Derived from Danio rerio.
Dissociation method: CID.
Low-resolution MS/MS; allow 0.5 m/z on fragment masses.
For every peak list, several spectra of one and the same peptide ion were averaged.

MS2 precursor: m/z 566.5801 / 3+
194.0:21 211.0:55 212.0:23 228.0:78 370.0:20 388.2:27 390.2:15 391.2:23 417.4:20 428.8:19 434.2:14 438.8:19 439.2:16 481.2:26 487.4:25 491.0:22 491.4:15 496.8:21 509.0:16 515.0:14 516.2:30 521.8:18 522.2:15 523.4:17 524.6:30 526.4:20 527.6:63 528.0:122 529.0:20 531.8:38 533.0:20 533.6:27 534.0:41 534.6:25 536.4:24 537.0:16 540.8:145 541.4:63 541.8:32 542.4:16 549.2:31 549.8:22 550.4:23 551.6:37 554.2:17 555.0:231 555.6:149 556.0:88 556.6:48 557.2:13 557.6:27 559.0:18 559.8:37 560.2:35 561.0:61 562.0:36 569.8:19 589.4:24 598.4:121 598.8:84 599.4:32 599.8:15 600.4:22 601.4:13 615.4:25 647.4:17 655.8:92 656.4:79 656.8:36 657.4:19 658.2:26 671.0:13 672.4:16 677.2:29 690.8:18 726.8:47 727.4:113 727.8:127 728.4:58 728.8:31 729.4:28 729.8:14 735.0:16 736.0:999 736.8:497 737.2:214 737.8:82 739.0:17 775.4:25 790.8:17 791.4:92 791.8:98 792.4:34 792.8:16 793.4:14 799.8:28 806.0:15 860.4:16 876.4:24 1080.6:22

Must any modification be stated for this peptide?
Affirmative: carbamidomethylation on C3 and carbamidomethylation on C9.

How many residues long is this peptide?
The peptide is 14 residues long.

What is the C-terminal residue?
K (lysine).

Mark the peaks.
487.4 y4, 615.4 y5, 775.4 y6, 876.4 y7, 1080.6 y9, 540.8 y9^2+, 655.8 y11^2+, 736.0 y12^2+, 799.8 y13^2+, 228.0 b2, 658.2 b6-17, 598.4 y10^2+ or y5-17

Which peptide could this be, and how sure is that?
  VQC(+57.02)DDGFTC(+57.02)KPNEK (near certain)